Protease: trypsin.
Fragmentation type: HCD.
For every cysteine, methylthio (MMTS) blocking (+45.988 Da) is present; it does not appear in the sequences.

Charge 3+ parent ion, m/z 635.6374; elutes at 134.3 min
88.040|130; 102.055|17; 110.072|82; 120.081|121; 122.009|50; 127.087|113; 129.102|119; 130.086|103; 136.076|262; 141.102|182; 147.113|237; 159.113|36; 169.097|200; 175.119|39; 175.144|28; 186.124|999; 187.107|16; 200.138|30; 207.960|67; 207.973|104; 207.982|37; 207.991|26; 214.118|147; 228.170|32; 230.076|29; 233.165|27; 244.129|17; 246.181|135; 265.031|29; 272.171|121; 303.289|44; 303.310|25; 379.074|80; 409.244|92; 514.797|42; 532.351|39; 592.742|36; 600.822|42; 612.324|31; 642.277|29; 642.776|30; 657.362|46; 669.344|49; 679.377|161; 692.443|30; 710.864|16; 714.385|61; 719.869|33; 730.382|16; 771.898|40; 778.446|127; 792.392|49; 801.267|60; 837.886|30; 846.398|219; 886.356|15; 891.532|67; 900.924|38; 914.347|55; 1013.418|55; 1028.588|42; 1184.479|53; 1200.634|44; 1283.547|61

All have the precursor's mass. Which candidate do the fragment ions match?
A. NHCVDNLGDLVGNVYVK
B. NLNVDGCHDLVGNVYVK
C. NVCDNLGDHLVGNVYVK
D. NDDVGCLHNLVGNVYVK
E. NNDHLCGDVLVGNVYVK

Answer: C

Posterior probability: 99%
Peak identities:
- 88.040: immonium D
- 110.072: immonium H
- 129.102: y1-18
- 130.086: y1-17
- 136.076: immonium Y
- 147.113: y1
- 186.124: a2
- 214.118: b2
- 228.170: y2-18
- 230.076: int(DN)
- 246.181: y2
- 265.031: int(CD)
- 379.074: int(CDN)
- 409.244: y3
- 514.797: y9^2
- 600.822: y11^2
- 642.277: b12^2
- 642.776: b12^2 M+1
- 657.362: y12^2
- 679.377: y6
- 714.385: y13^2
- 771.898: y14^2
- 778.446: y7
- 837.886: y15-17^2
- 846.398: y15^2
- 891.532: y8
- 1028.588: y9
- 1200.634: y11
- 1283.547: b12